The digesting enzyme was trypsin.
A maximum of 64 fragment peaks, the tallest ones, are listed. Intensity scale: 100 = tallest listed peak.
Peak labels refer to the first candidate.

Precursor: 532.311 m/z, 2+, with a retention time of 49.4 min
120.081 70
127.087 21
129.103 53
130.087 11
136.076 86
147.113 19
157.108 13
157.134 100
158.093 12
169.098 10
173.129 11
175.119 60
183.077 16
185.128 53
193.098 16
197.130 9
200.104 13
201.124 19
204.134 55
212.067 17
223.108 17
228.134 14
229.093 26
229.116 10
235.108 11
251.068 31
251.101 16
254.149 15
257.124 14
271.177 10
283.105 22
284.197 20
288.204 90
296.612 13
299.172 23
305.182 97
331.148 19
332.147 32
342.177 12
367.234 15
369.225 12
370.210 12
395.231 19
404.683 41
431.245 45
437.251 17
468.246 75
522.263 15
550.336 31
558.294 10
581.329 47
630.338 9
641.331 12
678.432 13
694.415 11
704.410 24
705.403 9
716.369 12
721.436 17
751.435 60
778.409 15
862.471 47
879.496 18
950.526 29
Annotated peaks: 147.113 (y1), 204.134 (y2), 305.182 (y3), 468.246 (y4), 581.329 (y5), 694.415 (y6), 751.435 (y7), 879.496 (y8), 950.526 (y9), 185.128 (b2), 370.210 (b4), 129.103 (y1-H2O), 130.087 (y1-NH3), 862.471 (y8-NH3), 431.245 (y8-H2O^2), 157.134 (a2), 200.104 (int(AQ)), 257.124 (int(AQG)), 284.197 (int(GLL)), 299.172 (int(QGL)), 136.076 (imm(Y))
Peptide call: IAQGLLYTGK [99%]
Molecular formula: C49H82N12O14; Cleavages seen: 9 of 9; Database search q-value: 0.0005; Protein match: Psmd2 protein (PTSG_07610, F2UH94); Neutral mass: 1062.607 Da; Residues the ladder does not order: none